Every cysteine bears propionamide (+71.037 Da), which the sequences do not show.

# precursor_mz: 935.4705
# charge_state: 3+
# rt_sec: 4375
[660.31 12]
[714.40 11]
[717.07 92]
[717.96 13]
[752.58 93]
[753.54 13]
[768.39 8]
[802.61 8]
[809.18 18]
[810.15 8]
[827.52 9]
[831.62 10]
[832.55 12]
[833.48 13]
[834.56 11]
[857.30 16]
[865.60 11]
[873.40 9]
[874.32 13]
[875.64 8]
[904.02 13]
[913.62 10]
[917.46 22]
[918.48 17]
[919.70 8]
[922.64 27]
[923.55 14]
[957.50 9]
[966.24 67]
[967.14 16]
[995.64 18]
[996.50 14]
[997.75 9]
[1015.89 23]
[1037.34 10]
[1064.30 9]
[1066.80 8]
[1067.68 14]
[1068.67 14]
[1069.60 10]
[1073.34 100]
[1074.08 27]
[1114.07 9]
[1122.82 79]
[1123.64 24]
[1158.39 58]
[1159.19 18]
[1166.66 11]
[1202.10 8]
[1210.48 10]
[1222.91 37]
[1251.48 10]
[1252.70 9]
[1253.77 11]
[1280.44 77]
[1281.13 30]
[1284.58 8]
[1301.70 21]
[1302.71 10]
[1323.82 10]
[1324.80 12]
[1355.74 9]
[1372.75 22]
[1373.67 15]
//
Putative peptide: NMDEAVDVSNLIAPEHLEILTNNPR
Conf.: almost certain
Monoisotopic mass: 2803.3811 Da
Intensity explained: 59%
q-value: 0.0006
Precursor neutral mass: 2803.390 Da
Matched peaks:
ion	m/z
b6	660.31
y6	714.40
y12^2	717.07
y13^2	752.58
y14^2	809.18
y7	827.52
y15^2	865.60
b8	874.32
y16^2	922.64
y17^2	966.24
y18^2	1015.89
y19^2	1073.34
y20^2	1122.82
y21^2	1158.39
y22^2	1222.91
y23^2	1280.44
b12	1301.70
b12 iso1	1302.71
b13	1372.75
b13 iso1	1373.67

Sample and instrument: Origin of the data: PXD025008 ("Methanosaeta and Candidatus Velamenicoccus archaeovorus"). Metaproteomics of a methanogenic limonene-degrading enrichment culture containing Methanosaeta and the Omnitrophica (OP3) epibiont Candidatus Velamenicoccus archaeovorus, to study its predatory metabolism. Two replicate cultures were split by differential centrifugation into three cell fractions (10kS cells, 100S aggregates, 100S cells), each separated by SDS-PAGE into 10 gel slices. The digesting enzyme was trypsin. Instrument: LTQ Orbitrap Velos; fragmentation: CID. Expect fragment mass errors of up to 0.5 m/z.